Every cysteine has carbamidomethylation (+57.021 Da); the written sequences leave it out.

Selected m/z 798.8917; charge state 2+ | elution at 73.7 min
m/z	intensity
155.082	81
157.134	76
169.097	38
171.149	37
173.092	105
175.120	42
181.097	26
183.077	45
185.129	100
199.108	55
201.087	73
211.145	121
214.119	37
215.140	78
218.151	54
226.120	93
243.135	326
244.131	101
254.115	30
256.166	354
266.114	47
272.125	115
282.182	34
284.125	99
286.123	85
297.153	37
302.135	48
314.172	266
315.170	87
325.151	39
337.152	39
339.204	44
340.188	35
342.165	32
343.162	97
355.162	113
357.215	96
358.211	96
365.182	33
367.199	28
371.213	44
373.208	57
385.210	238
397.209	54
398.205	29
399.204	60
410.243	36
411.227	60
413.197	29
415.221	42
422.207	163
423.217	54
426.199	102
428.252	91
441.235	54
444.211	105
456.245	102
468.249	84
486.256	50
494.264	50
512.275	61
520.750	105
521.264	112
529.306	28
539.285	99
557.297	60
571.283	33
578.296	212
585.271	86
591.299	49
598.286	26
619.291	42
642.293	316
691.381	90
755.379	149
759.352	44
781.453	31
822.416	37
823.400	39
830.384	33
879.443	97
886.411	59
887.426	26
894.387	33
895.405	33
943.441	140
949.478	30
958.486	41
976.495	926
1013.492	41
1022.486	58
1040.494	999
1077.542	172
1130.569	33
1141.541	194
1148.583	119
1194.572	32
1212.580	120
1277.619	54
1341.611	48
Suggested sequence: AALEATPGMIGYGM[+15.9949]AK
Conf.: 99%
Backbone bonds with an ion: 12 of 15; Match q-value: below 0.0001; Source protein: Dihydropteridine reductase (101742526, A0A8R2M6A5); Protein positions: 131-146; Protein's organism: Bombyx mori; Residues whose order the peaks leave open: A1-L3, A15-K16
Ion assignments: 218.151 -> y2 | 256.166 -> b3 | 284.125 -> internal-EAT-H2O | 286.123 -> internal-PGM | 302.135 -> internal-EAT | 314.172 -> internal-ALE | 357.215 -> a4 | 358.211 -> y4-CH4SO | 365.182 -> y3 | 367.199 -> b4-H2O | 385.210 -> b4 | 399.204 -> internal-PGMI | 415.221 -> internal-LEAT | 422.207 -> y4 | 428.252 -> a5 | 456.245 -> b5 | 520.750 -> y10²⁺ | 539.285 -> b6-H2O | 557.297 -> b6 | 578.296 -> y6-CH4SO | 585.271 -> y5 | 619.291 -> internal-PGMIGY | 642.293 -> y6 | 691.381 -> y7-CH4SO | 755.379 -> y7 | 822.416 -> y8-CH4SO | 879.443 -> y9-CH4SO | 886.411 -> y8 | 943.441 -> y9 | 976.495 -> y10-CH4SO | 1040.494 -> y10 | 1077.542 -> y11-CH4SO | 1141.541 -> y11 | 1148.583 -> y12-CH4SO | 1194.572 -> y12-H2O | 1212.580 -> y12 | 1277.619 -> y13-CH4SO | 1341.611 -> y13

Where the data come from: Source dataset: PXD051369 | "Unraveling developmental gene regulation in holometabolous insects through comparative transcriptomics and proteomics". Sample species: Bombyx mori. Cleaved with trypsin. For these measurements the instrument was Orbitrap Exploris 480 and fragmentation was done by HCD.